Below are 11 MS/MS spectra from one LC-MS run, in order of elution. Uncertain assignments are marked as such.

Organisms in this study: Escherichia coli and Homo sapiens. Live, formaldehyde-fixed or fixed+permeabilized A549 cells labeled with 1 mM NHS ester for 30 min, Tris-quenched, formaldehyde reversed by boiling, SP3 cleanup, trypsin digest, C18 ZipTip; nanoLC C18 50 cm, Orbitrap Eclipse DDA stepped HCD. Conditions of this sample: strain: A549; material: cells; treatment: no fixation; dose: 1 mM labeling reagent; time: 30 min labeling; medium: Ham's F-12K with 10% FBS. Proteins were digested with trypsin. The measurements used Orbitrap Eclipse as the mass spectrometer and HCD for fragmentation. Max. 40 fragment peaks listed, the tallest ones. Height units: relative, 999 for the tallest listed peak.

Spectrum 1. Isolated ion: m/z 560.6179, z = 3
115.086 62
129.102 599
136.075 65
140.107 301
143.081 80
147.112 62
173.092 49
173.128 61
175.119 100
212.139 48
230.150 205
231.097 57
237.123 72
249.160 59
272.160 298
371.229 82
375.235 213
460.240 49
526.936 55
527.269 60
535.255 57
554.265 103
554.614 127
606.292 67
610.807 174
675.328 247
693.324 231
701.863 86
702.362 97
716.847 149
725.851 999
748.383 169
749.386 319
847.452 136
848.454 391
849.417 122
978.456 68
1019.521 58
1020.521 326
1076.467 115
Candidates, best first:
  TKTEISEMNRN[Deamidated]ISR (prob. 0.75)
  TKTEISEMN[Deamidated]RNISR (prob. 0.15)
Species: Homo sapiens
Identified fragments (top candidate):
  175.119 y1
  375.235 y3
  554.265 y9 2+
  610.807 y10 2+
  675.328 y11 2+
  725.851 y12 2+
  526.936 y13 3+
  230.150 b2
  460.240 b4
  237.123 y4-NH3 2+
  716.847 y12-H2O 2+
  212.139 b2-H2O
  554.614 parent-H2O 3+
  527.269 y13 3+ isotope

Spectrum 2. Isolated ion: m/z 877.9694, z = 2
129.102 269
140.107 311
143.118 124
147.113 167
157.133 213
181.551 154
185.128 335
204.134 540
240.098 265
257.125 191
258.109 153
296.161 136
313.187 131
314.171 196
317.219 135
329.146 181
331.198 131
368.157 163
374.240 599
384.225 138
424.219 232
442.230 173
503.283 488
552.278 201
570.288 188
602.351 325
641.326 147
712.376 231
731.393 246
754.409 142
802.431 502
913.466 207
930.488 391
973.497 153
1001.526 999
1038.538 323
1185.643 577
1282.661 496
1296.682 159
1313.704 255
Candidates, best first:
  IAEQQK[Propionyl]AQAEVEGLGK (prob. 0.90)
Mods: propionylation on K6 | Explained intensity: 82% | Backbone bonds with an ion: 14 of 15 | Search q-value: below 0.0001 | Species: Homo sapiens
Identified fragments:
  147.113 y1
  204.134 y2
  317.219 y3
  374.240 y4
  503.283 y5
  602.351 y6
  731.393 y7
  802.431 y8
  930.488 y9
  1001.526 y10
  1185.643 y11
  1313.704 y12
  185.128 b2
  314.171 b3
  442.230 b4
  570.288 b5
  754.409 b6
  129.102 y1-H2O
  913.466 y9-NH3
  1296.682 y12-NH3
  712.376 y13-H2O 2+
  296.161 b3-H2O
  424.219 b4-H2O
  552.278 b5-H2O
  157.133 a2
  240.098 internal EQ-H2O
  257.125 internal QQ
  258.109 internal EQ
  313.187 internal QK[Propionyl]
  329.146 internal AEQ
  384.225 internal QK[Propionyl]A

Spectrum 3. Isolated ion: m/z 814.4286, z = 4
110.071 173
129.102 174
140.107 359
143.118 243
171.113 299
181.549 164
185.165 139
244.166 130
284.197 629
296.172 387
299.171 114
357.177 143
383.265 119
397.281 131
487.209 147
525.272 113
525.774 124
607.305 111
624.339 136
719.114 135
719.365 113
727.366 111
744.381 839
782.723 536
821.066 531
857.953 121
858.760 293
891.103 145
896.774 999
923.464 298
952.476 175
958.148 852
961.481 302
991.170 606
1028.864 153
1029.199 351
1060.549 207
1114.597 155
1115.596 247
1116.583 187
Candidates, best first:
  AVIVK[Propionyl]NIDDGTSDRPYSHALVAGIDRYPR (prob. 0.35)
  another sequence or form (prob. 0.65)
Identified fragments:
  296.172 y4 2+
  857.953 y15 2+
  624.339 y16 3+
  744.381 y20 3+
  782.723 y21 3+
  821.066 y22 3+
  858.760 y23 3+
  896.774 y24 3+
  958.148 y25 3+
  991.170 y26 3+
  1028.864 y27 3+
  171.113 b2
  284.197 b3
  383.265 b4
  143.118 a2
  299.171 internal K[Propionyl]N
  357.177 internal AGID
  397.281 internal IVK[Propionyl]
  110.071 immonium H
  1029.199 y27 3+ isotope

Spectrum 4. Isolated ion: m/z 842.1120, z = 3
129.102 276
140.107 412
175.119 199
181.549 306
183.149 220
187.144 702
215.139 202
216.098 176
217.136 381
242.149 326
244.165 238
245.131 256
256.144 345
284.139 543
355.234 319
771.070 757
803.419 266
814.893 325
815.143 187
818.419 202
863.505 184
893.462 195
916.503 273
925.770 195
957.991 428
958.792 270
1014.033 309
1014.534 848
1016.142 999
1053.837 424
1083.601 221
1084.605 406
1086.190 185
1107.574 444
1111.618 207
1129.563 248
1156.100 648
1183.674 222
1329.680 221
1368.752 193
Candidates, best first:
  TIPWLEDRVPQK[Propionyl]TIQEMQQK (prob. 0.20)
  TIPWLEDRVPQKTIQEMQQK[Propionyl] (prob. 0.10)
  another sequence or form (prob. 0.70)
Identified fragments (top candidate):
  1014.033 y16 2+
  215.139 b2
  129.102 y1-H2O
  187.144 a2

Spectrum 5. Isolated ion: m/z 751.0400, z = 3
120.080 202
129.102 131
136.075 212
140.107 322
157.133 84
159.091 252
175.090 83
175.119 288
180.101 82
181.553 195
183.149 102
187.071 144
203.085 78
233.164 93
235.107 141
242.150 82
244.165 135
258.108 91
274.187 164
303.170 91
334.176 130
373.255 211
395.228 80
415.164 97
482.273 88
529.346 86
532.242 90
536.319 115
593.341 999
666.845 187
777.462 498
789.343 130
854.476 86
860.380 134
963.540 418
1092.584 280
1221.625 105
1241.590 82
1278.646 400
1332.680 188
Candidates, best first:
  MATEVAADALGEEWK[Propionyl]GYVVR (prob. 0.90)
Mods: propionylation on K15 | Explained intensity: 67% | Backbone bonds with an ion: 14 of 19 | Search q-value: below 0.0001 | Species: Homo sapiens
Identified fragments:
  175.119 y1
  274.187 y2
  373.255 y3
  536.319 y4
  593.341 y5
  777.462 y6
  963.540 y7
  482.273 y7 2+
  1092.584 y8
  1221.625 y9
  1278.646 y10
  203.085 b2
  532.242 b5
  789.343 b8
  860.380 b9
  415.164 b4-H2O
  175.090 a2
  187.071 internal AD
  242.150 internal K[Propionyl]G
  258.108 internal AAD
  136.075 immonium Y
  159.091 immonium W

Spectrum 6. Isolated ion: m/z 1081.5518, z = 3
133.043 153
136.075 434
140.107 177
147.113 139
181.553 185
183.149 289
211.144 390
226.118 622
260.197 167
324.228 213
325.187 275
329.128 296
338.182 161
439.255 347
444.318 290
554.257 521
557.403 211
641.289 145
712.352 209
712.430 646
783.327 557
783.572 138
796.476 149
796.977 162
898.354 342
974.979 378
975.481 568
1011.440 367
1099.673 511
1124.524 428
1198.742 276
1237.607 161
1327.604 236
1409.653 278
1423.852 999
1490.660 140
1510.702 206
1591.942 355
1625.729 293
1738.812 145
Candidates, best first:
  LLEGDGGPNTGGMGAYC[Carbamidomethyl]PAPQVSNDLLLK[Propionyl]IK picked at isotope +1 (prob. 0.40)
  another sequence or form (prob. 0.60)
Identified fragments:
  147.113 y1
  260.197 y2
  444.318 y3
  557.403 y4
  783.572 y6
  1099.673 y9
  1198.742 y10
  1423.852 y12
  712.430 y12 2+
  1591.942 y14
  796.476 y14 2+
  1327.604 b15
  1490.660 b16
  325.187 internal PQV
  329.128 internal C[Carbamidomethyl]PA
  641.289 internal PQVSND
  133.043 immonium C(cam)
  136.075 immonium Y
  796.977 y14 2+ isotope

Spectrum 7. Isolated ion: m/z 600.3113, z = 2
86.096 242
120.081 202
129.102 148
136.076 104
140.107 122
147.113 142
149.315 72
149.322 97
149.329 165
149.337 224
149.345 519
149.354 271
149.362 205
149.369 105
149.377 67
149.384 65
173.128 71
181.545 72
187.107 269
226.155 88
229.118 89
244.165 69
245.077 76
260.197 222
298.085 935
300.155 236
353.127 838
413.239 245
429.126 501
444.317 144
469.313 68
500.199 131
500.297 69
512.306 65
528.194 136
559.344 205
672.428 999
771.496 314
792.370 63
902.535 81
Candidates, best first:
  C[Pyro-carbamidomethyl]GPMVLDALIK (prob. 0.75)
  another sequence or form (prob. 0.25)
Identified fragments:
  147.113 y1
  260.197 y2
  444.317 y4
  559.344 y5
  672.428 y6
  771.496 y7
  902.535 y8
  500.297 y9 2+
  298.085 b3
  429.126 b4
  528.194 b5
  129.102 y1-H2O
  500.199 a5
  229.118 internal LD
  300.155 internal LDA
  413.239 internal LDAL
  86.096 immonium L/I

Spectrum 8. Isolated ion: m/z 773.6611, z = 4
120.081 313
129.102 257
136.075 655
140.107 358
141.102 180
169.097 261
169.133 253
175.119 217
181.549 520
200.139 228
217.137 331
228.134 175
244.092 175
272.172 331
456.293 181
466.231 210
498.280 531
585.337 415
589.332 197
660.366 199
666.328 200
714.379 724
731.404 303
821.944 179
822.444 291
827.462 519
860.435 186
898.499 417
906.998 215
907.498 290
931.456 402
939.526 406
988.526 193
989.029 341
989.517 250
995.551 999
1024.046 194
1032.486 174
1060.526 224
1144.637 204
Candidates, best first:
  LMNETTAVALAYGIYKQDLPALEEK[Propionyl]PR picked at isotope +1 (prob. 0.90)
Mods: propionylation on K25 | Explained intensity: 66% | Backbone bonds with an ion: 13 of 26 | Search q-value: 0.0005 | Species: Homo sapiens
Identified fragments:
  175.119 y1
  272.172 y2
  456.293 y3
  585.337 y4
  714.379 y5
  827.462 y6
  898.499 y7
  995.551 y8
  498.280 y8 2+
  821.944 y13 2+
  906.998 y15 2+
  988.526 y16 2+
  1024.046 y17 2+
  931.456 b9
  731.404 y12-H2O 2+
  217.137 a2
  141.102 internal PA-CO
  169.097 internal PA
  244.092 internal NE
  136.075 immonium Y
  822.444 y13 2+ isotope
  907.498 y15 2+ isotope
  989.029 y16 2+ isotope

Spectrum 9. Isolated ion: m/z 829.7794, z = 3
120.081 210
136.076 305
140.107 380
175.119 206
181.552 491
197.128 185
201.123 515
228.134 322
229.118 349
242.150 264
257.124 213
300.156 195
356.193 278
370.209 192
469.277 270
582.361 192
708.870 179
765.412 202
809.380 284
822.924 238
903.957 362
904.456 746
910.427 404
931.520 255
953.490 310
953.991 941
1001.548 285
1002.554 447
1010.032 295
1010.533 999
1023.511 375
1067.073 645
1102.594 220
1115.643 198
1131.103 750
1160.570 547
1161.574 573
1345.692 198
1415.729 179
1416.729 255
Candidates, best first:
  GAVGALLVYDIAK[Propionyl]HLTYENVER (prob. 0.90)
Mods: propionylation on K13 | Explained intensity: 44% | Backbone bonds with an ion: 11 of 21 | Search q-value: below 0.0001
Identified fragments:
  175.119 y1
  809.380 y6
  910.427 y7
  1023.511 y8
  1160.570 y9
  1415.729 y11
  903.957 y14 2+
  953.490 y15 2+
  1010.032 y16 2+
  228.134 b3
  356.193 b5
  469.277 b6
  582.361 b7
  242.150 internal GAL
  300.156 internal DIA
  136.076 immonium Y
  904.456 y14 2+ isotope
  1161.574 y9 isotope
  1416.729 y11 isotope

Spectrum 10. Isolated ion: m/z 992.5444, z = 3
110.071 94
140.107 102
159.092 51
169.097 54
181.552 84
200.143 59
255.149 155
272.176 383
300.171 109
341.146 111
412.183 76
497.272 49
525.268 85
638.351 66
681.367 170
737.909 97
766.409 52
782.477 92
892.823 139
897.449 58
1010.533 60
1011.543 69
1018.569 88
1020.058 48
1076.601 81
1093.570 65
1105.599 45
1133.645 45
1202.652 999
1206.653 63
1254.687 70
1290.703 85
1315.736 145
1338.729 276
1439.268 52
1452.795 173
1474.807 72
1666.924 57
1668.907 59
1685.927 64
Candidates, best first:
  WLPAGDALLQMITIHLPSPVTAQK[Propionyl]YR (prob. 0.25)
  another sequence or form (prob. 0.75)
Identified fragments:
  1018.569 y8
  1105.599 y9
  1202.652 y10
  1315.736 y11
  1452.795 y12
  1666.924 y14
  1020.058 y17 2+
  1076.601 y18 2+
  1254.687 y22 2+
  1338.729 y24 2+
  892.823 y24 3+
  300.171 b2
  1011.543 y17-NH3 2+
  272.176 a2
  169.097 internal PA
  341.146 internal PAGD
  412.183 internal PAGDA
  497.272 internal PVTAQ
  525.268 internal PAGDAL
  110.071 immonium H
  159.092 immonium W

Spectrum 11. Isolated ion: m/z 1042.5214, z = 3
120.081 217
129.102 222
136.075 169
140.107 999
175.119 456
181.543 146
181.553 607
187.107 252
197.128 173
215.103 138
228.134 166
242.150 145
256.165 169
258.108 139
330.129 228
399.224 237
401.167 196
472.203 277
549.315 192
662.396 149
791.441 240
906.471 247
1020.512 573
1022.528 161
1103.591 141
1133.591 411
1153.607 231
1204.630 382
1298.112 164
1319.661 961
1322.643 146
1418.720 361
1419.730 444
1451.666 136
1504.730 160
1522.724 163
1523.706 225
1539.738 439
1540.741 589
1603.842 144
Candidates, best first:
  DVDAAYMSKVELEAK[Propionyl]VDALNDEINFLR picked at isotope +1 (prob. 0.90)
Mods: propionylation on K15 | Explained intensity: 58% | Backbone bonds with an ion: 15 of 26 | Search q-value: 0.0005 | Species: Homo sapiens
Identified fragments:
  175.119 y1
  549.315 y4
  662.396 y5
  791.441 y6
  906.471 y7
  1020.512 y8
  1133.591 y9
  1204.630 y10
  1319.661 y11
  1418.720 y12
  215.103 b2
  330.129 b3
  401.167 b4
  472.203 b5
  1451.666 b13
  187.107 a2
  228.134 internal LN
  256.165 internal AK[Propionyl]
  258.108 internal DAA
  399.224 internal K[Propionyl]VD
  120.081 immonium F
  136.075 immonium Y
  1419.730 y12 isotope